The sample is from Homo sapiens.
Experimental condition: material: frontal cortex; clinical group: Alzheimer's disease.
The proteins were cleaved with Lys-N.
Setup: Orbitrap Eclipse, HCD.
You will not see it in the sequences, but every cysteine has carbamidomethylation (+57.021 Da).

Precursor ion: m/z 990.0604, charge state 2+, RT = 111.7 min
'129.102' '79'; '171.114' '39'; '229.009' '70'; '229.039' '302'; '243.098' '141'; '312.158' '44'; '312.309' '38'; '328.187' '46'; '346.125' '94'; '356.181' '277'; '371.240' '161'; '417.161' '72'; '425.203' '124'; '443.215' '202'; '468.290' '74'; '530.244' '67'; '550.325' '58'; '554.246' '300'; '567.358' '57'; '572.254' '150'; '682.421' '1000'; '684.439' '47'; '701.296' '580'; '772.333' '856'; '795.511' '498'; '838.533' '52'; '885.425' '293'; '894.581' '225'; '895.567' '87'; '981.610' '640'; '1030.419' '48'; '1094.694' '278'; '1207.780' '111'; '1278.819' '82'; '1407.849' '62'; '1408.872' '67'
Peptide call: [Acetyl]-AELSEEALLSVLPTIRVP (near certain)
Bonds covered: 12 of 17; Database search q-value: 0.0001; Protein match: Ubiquitin carboxyl-terminal hydrolase 5 (USP5, P45974); Position in protein: 2-19; Observed mass: 1978.106 Da
Peak annotations: b2 = 243.10 | a3 = 328.19 | internal SEE = 346.13 | b3 = 356.18 | y3 = 371.24 | internal SEEA = 417.16 | b4-H2O = 425.20 | b4 = 443.22 | internal PTIR = 468.29 | b5-H2O = 554.25 | y5-H2O = 567.36 | b5 = 572.25 | y6 = 682.42 | b6 = 701.30 | b7 = 772.33 | y7 = 795.51 | b8 = 885.43 | y8 = 894.58 | y9 = 981.61 | y10 = 1094.69 | y11 = 1207.78 | y12 = 1278.82 | y13 = 1407.85